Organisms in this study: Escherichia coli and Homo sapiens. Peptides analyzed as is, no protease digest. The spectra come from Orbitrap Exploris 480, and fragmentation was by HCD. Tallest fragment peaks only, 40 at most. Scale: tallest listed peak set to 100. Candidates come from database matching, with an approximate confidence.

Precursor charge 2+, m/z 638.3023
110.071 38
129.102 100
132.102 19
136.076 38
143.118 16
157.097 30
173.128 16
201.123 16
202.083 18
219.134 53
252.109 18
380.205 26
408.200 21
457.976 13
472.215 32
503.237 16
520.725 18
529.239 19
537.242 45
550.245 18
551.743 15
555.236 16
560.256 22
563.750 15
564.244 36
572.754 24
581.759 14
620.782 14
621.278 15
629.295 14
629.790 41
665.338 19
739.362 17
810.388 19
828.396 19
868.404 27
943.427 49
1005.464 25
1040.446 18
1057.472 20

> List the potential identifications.
GVNHEKYDNSL
Certainty: confident, 99%
Other candidates: none

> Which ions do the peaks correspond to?
imm(H) (110.071); a2 (129.102); y1 (132.102); imm(Y) (136.076); b2 (157.097); y2-H2O (201.123); int(NS) (202.083); y2 (219.134); int(NH) (252.109); a4 (380.205); b4 (408.200); b8^2 (472.215); y8^2 (503.237); b9-NH3^2 (520.725); b9^2 (529.239); b5 (537.242); y9-NH3^2 (551.743); y9^2 (560.256); b10-H2O^2 (563.750); b10-NH3^2 (564.244); b10^2 (572.754); prec-H2O^2 (629.295); prec-NH3^2 (629.790); b6 (665.338); y6 (739.362); b7-H2O (810.388); b7 (828.396); y7 (868.404); b8 (943.427); y8 (1005.464); b9-NH3 (1040.446); b9 (1057.472)

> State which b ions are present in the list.
b2, b4, b5, b6, b7, b8, b9 and b10.

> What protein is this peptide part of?
Glyceraldehyde-3-phosphate dehydrogenase (GAPDH, P04406, Homo sapiens), residues 134 to 144.

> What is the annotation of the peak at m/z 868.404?
m/z 868.404 = y7; the last 7 residues (EKYDNSL), charge 1+.